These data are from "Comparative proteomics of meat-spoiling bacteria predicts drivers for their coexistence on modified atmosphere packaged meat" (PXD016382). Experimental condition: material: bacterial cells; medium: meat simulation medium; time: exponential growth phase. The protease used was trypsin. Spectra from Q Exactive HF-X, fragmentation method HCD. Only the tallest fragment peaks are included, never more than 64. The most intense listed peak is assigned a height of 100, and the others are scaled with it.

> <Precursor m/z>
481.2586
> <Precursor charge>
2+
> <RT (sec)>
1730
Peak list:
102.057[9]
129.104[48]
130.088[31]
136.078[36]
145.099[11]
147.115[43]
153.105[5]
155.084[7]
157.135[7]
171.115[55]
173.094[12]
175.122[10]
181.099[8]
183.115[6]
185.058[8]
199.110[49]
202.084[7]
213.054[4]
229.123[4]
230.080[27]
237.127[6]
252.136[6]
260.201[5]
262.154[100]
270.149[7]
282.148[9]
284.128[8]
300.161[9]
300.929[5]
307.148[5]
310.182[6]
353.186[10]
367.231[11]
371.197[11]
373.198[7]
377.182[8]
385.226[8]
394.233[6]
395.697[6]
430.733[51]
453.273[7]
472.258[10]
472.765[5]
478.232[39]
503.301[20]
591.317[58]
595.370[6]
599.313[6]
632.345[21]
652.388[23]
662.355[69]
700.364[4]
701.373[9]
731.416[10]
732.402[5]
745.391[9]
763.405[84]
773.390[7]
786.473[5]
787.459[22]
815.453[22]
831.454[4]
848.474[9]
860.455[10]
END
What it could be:
1. TPTALTDSR (0.99)
Molecular formula: C39H68N12O16
Cleavages seen: 8 of 8
Annotation: 145.099 TA-CO internal | 155.084 TA-H2O internal | 171.115 a2 | 173.094 TA internal | 175.122 y1 | 181.099 b2-H2O | 199.110 b2 | 252.136 PTA-H2O internal | 262.154 y2 | 270.149 PTA internal | 282.148 b3-H2O | 300.161 b3 | 353.186 b4-H2O | 371.197 b4 | 373.198 y7-H2O++ | 377.182 y3 | 430.733 y8++ | 478.232 y4 | 591.317 y5 | 599.313 PTALTD internal | 662.355 y6 | 700.364 b7 | 745.391 y7-H2O | 763.405 y7 | 860.455 y8
Probably co-isolated: IDRPIGYK/2 at m/z 481.28, with 147.115 y1 | 229.123 b2 | 310.182 y2 | 385.226 b3 | 652.388 b6 | 815.453 b7 | 848.474 y7